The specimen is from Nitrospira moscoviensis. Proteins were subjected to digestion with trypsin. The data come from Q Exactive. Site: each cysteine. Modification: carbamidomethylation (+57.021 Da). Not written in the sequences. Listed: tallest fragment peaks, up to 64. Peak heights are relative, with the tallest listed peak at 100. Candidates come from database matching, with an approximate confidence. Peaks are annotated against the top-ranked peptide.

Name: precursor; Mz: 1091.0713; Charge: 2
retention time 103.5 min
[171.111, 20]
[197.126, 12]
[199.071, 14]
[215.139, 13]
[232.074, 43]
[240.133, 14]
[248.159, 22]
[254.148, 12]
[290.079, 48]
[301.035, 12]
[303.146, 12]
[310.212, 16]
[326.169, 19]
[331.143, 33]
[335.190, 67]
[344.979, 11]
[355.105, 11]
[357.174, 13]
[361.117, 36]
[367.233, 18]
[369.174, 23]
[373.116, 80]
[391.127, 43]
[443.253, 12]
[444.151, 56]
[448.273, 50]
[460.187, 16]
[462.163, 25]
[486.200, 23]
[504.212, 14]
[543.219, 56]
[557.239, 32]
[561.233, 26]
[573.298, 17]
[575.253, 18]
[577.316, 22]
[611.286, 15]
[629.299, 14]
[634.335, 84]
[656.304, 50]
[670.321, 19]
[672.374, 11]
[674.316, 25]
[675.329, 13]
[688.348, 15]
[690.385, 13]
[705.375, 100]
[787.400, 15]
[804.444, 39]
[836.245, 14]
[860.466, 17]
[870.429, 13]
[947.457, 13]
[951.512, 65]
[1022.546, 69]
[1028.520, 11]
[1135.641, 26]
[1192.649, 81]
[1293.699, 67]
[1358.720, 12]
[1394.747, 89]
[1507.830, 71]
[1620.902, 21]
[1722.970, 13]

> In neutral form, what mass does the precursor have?
Neutral mass = 2 × (m/z − 1.00728) = 2180.128 Da.

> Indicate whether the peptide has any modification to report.
No, none to report.

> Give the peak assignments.
171.111	b(2)
197.126	internal TI-H2O
215.139	internal TI
232.074	internal AC
248.159	y(2)
290.079	internal CE
303.146	a(3)
331.143	b(3)
335.190	y(3)
357.174	internal VAGE
361.117	internal ACE
373.116	internal CET-H2O
391.127	internal CET
448.273	y(4)
460.187	b(4)
462.163	internal ACET
504.212	internal CETI
543.219	b(5)-H2O
561.233	b(5)
577.316	y(5)
634.335	y(6)
656.304	b(6)-H2O
674.316	b(6)
688.348	y(7)-NH3
705.375	y(7)
787.400	b(7)
804.444	y(8)
870.429	b(8)-H2O
951.512	y(9)
1022.546	y(10)
1135.641	y(11)
1192.649	y(12)
1293.699	y(13)
1394.747	y(14)
1507.830	y(15)
1620.902	y(16)

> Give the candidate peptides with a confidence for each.
#1 VACETILTTGIAFVAGEISTK (0.99)

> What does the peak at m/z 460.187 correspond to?
The ion observed at m/z 460.187 is b(4). It represents the first 4 residues (VACE), charge 1+.

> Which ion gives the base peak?
What appears at m/z 705.375 is y(7), namely the last 7 residues (AGEISTK), charge 1+.

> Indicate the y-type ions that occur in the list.
y2, y3, y4, y5, y6, y7, y8, y9, y10, y11, y12, y13, y14, y15 and y16.

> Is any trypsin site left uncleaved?
No missed sites.